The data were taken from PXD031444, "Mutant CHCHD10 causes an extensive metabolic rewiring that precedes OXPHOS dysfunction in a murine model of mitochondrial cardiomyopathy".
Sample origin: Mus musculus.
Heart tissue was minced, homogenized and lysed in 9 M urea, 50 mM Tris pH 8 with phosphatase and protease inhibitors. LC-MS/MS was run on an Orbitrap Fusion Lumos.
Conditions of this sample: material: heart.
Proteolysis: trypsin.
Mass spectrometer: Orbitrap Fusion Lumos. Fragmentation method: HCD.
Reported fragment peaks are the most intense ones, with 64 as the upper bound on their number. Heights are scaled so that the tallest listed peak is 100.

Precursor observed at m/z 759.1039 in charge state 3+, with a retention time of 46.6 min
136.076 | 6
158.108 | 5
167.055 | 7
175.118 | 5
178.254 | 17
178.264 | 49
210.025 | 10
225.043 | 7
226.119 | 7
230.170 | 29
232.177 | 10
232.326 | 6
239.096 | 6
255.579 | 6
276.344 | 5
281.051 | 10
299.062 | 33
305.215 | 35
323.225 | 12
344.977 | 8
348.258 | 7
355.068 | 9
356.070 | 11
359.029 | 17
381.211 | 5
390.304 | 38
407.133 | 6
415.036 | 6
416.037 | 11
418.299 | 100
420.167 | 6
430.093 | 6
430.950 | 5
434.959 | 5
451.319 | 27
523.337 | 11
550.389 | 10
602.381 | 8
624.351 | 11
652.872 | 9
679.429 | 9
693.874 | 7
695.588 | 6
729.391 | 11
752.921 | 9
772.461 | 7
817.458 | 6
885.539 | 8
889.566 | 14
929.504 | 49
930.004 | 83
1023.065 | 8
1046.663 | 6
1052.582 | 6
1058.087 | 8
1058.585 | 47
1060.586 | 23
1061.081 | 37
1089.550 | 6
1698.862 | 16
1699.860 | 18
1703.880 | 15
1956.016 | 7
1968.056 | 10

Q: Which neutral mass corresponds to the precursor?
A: The expression (m/z − 1.00728) × 3 evaluates to 2274.290 Da.

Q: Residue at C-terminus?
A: Lysine [K].

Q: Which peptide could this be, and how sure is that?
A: [+304.2071]-LPQETAGNDRPIEVK[+304.2071] (confidence 0.99)

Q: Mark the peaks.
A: 418.299 b1, 930.004 y14++ 13C, 929.504 y14++, 390.304 a1, 305.215 cleaved tag, 451.319 y1, 889.566 y5, 523.337 y6++, 550.389 y2, 679.429 y3, 772.461 b4, 693.874 b10++

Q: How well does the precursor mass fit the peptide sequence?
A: The m/z should be 759.1016 in theory, so the error is +3.1 ppm.

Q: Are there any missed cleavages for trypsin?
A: Missed sites: 0.

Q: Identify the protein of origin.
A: Protein phosphatase 1 regulatory subunit 3A (Ppp1r3a, Q99MR9), residues 732 to 746.